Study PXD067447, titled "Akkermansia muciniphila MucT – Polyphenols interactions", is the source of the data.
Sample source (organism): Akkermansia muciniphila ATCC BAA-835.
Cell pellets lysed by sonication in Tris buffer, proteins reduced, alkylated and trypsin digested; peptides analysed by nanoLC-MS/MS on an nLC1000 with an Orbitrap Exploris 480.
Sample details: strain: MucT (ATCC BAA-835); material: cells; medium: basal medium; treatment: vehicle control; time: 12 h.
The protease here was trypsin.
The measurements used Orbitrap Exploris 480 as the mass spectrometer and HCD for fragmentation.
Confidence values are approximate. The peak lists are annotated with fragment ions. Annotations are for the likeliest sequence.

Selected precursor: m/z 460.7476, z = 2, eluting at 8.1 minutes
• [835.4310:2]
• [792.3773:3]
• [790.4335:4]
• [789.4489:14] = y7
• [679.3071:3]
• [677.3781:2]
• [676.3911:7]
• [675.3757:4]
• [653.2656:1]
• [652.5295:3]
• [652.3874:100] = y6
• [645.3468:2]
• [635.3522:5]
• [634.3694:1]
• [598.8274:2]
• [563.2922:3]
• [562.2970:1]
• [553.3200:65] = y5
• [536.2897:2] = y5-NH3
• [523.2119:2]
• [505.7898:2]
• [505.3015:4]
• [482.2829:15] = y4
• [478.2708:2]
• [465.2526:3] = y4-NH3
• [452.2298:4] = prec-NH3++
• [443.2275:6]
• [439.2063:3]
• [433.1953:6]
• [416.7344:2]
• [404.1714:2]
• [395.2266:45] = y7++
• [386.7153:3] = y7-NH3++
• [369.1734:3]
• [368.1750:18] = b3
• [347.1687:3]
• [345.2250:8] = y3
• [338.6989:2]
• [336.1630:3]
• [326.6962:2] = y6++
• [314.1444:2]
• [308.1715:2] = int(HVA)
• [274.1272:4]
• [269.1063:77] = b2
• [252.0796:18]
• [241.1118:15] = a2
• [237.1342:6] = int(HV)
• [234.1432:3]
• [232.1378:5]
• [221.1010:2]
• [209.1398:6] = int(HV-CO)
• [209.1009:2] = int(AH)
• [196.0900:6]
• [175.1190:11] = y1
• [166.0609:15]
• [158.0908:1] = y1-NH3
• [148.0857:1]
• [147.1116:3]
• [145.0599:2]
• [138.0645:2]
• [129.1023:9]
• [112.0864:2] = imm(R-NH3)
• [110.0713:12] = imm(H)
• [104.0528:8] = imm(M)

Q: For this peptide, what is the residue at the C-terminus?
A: Arginine, written R.

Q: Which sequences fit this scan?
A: MHVAHGLR
P(correct): 0.99
Other possibilities: none in contention

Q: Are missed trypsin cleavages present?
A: No, none.

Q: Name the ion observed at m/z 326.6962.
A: m/z 326.6962 is labelled y6++, which refers to the last 6 residues (VAHGLR), charge 2+.

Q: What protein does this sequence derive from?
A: Metal dependent phosphohydrolase (Amuc_0937, B2UQN4), residues 110 to 117.